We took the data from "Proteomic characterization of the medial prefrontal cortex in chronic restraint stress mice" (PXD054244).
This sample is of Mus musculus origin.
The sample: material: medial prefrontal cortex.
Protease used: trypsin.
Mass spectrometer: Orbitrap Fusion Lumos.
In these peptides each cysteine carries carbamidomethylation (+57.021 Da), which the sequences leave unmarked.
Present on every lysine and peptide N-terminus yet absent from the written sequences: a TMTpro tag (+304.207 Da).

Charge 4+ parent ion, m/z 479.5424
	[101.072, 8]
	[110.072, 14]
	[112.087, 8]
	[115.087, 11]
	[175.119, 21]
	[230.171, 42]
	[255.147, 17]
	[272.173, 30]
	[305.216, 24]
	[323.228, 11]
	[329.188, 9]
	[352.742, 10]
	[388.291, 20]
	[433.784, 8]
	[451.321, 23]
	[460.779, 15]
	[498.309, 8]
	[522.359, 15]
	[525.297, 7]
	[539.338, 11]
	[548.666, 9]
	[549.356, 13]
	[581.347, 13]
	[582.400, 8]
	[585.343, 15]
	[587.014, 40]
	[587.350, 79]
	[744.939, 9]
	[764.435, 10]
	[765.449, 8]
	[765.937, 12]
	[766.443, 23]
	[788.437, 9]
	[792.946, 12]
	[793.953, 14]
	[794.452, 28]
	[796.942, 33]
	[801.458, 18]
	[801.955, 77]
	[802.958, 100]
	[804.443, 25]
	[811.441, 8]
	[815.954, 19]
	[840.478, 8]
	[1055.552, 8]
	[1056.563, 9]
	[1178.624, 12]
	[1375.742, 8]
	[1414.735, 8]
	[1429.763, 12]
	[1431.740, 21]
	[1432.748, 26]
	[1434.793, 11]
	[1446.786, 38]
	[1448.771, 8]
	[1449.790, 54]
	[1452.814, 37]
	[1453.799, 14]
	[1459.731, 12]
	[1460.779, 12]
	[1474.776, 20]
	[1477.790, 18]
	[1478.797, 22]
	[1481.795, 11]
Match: KEESEKPR
Reliability: strong
Calculated monoisotopic mass: 1914.1356 Da; Precursor mass error: +2.5 ppm; Bond coverage: 5 of 7; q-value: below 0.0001; Stretches of unproven order: K1-E2, S4-E5
Fragment ions:
	[101.072, 8] [?]
	[110.072, 14] [?]
	[112.087, 8] [imm. R-NH3]
	[115.087, 11] [?]
	[175.119, 21] [y1]
	[230.171, 42] [?]
	[255.147, 17] [y2-NH3]
	[272.173, 30] [y2]
	[305.216, 24] [intact tag]
	[323.228, 11] [?]
	[329.188, 9] [?]
	[352.742, 10] [y3++]
	[388.291, 20] [?]
	[433.784, 8] [b2++]
	[451.321, 23] [?]
	[460.779, 15] [y5++]
	[498.309, 8] [b3++]
	[522.359, 15] [?]
	[525.297, 7] [y6++]
	[539.338, 11] [?]
	[548.666, 9] [b6+++]
	[549.356, 13] [?]
	[581.347, 13] [?]
	[582.400, 8] [?]
	[585.343, 15] [?]
	[587.014, 40] [?]
	[587.350, 79] [?]
	[744.939, 9] [?]
	[764.435, 10] [?]
	[765.449, 8] [?]
	[765.937, 12] [?]
	[766.443, 23] [?]
	[788.437, 9] [?]
	[792.946, 12] [?]
	[793.953, 14] [?]
	[794.452, 28] [?]
	[796.942, 33] [?]
	[801.458, 18] [?]
	[801.955, 77] [?]
	[802.958, 100] [?]
	[804.443, 25] [?]
	[811.441, 8] [?]
	[815.954, 19] [?]
	[840.478, 8] [?]
	[1055.552, 8] [?]
	[1056.563, 9] [?]
	[1178.624, 12] [?]
	[1375.742, 8] [?]
	[1414.735, 8] [?]
	[1429.763, 12] [?]
	[1431.740, 21] [?]
	[1432.748, 26] [?]
	[1434.793, 11] [?]
	[1446.786, 38] [?]
	[1448.771, 8] [?]
	[1449.790, 54] [?]
	[1452.814, 37] [?]
	[1453.799, 14] [?]
	[1459.731, 12] [?]
	[1460.779, 12] [?]
	[1474.776, 20] [?]
	[1477.790, 18] [?]
	[1478.797, 22] [?]
	[1481.795, 11] [?]